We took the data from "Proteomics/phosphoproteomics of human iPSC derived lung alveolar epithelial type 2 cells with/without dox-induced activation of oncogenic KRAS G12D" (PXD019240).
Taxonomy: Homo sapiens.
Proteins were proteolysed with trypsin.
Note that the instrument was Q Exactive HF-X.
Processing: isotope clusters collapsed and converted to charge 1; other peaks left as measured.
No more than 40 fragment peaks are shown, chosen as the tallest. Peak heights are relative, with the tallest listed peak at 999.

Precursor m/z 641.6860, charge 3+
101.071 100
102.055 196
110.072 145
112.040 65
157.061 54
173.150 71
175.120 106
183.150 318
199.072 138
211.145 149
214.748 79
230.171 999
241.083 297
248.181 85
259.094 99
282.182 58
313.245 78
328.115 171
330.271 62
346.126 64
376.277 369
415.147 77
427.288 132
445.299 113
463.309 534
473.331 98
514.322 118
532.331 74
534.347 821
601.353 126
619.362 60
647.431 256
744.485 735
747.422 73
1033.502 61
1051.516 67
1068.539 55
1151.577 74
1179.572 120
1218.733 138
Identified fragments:
mz,ion
376.277,y1 +K[TMT6plex]
463.309,y2 +S
534.347,y3 +A
647.431,y4 +L
744.485,y5 +P
259.094,b2 +[Acetyl]-SE
346.126,b3 +S
1051.516,b8
1179.572,b9 +Q
445.299,y2-18
241.083,b2-18
328.115,b3-18
415.147,b4-18
1033.502,b8-18
102.055,a1
1151.577,a9
183.150,internal PL-28
211.145,internal PL
282.182,internal PLA
514.322,internal SSK[TMT6plex]-18
532.331,internal SSK[TMT6plex]
619.362,internal SSSK[TMT6plex]
101.071,immonium Q
230.171,whole tag
Call: [Acetyl]-SESSSK[TMT6plex]SSQPLASK[TMT6plex]
Chance of being right: 0.99
Chemical formula: C75[13C]8H141N19[15N]2O30; Error: -0.0 ppm; Intensity explained: 80%; Bond coverage: 8 of 13; Organism: Homo sapiens; Measured neutral mass: 1922.036 Da